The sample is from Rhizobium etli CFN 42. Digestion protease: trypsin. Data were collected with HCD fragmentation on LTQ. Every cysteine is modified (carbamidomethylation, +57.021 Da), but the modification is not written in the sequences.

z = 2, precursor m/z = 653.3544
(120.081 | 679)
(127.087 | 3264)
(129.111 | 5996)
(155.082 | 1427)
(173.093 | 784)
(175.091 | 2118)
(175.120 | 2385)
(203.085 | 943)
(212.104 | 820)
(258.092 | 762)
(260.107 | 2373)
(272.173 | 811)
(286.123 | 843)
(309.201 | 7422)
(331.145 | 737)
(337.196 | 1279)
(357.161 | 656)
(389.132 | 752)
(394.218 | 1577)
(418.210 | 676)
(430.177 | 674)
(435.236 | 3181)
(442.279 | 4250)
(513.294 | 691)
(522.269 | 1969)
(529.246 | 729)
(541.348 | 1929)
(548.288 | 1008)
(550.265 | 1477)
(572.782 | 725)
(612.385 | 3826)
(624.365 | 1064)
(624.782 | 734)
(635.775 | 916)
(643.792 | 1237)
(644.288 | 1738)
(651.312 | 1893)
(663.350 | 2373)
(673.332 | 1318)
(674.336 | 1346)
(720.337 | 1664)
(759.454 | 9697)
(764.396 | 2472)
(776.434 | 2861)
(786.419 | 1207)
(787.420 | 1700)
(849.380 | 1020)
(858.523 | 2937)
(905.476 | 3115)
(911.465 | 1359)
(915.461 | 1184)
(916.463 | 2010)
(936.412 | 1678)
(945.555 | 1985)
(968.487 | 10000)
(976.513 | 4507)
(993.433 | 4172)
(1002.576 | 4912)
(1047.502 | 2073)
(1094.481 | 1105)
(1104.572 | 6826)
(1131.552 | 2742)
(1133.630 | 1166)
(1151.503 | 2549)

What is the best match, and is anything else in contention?
ATMGSVFAVPVAR (confidence 0.99)

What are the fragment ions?
120.081  imm F
155.082  b2-H2O
173.093  b2
175.120  y1
286.123  b3-H2O
430.177  b5-H2O
442.279  y4
529.246  b6-H2O
541.348  y5
612.385  y6
759.454  y7
858.523  y8
945.555  y9
1002.576  y10
Probable second peptide in the scan: AMGAAELLDYPR [z=2] - b2 203.085, b3 260.107, y2 272.173, b4 331.145, y3 435.236, y4 550.265, y5 663.350, y6 776.434, y7 905.476, y8 976.513, y10 1104.572